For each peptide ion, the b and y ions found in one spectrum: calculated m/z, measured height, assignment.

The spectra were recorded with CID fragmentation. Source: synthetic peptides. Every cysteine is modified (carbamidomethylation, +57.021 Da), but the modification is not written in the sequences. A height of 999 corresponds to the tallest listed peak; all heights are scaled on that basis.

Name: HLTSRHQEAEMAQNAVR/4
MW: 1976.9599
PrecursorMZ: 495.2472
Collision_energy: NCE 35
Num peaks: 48
173.12 1 y3++
175.12 55 y1+
199.12 7 b5+++
230.14 28 y4++
244.80 11 b6+++
251.15 14 b2+
274.19 183 y2+
294.17 129 y5++
298.17 5 b5++
329.69 89 y6++
345.22 184 y3+
352.20 5 b3+
354.18 18 b9+++
366.70 10 b6++
395.21 43 y7++
397.20 115 b10+++
430.73 23 b7++
439.23 15 b4+
440.88 371 b11+++
459.27 605 y4+
464.55 999 b12+++
495.25 3 y9++
495.25 3 b8++
507.24 694 b13+++
513.92 2 y13+++
530.77 26 b9++
545.25 482 b14+++
559.77 19 y10++
568.93 483 b15+++
576.61 7 y15+++
587.33 335 y5+
595.29 337 b10++
595.33 337 b5+
601.96 56 b16+++
658.36 66 y6+
660.81 641 b11++
692.33 10 y12++
696.33 462 b12++
732.39 3 b6+
760.36 114 b13++
789.40 15 y7+
813.89 1 y14++
817.38 18 b14++
852.90 11 b15++
864.42 1 y15++
918.45 2 y8+
1060.53 1 b9+
1391.65 1 b12+

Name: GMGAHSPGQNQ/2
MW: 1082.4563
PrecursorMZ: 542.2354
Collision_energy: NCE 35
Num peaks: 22
189.07 34 b2+
246.09 14 b3+
261.12 362 y2+
271.11 1 b6++
317.13 24 b4+
384.18 5 y7++
389.18 31 y3+
412.18 38 b9++
419.69 4 y8++
446.20 47 y4+
448.20 278 y9++
454.19 202 b5+
469.20 317 b10++
513.72 48 y10++
630.28 186 y6+
638.27 40 b7+
695.29 85 b8+
767.34 78 y7+
823.35 999 b9+
838.38 22 y8+
895.40 126 y9+
937.39 679 b10+

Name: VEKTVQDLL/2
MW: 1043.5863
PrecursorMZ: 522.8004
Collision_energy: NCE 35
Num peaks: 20
229.12 134 b2+
245.19 113 y2+
279.17 19 b5++
343.20 4 b6++
357.21 58 b3+
360.21 47 y3+
400.71 63 b7++
408.74 31 y7++
457.25 999 b8++
458.26 64 b4+
473.27 19 y8++
488.27 98 y4+
557.33 85 b5+
587.34 23 y5+
685.39 155 b6+
688.39 46 y6+
800.41 189 b7+
816.48 155 y7+
913.50 237 b8+
945.53 20 y8+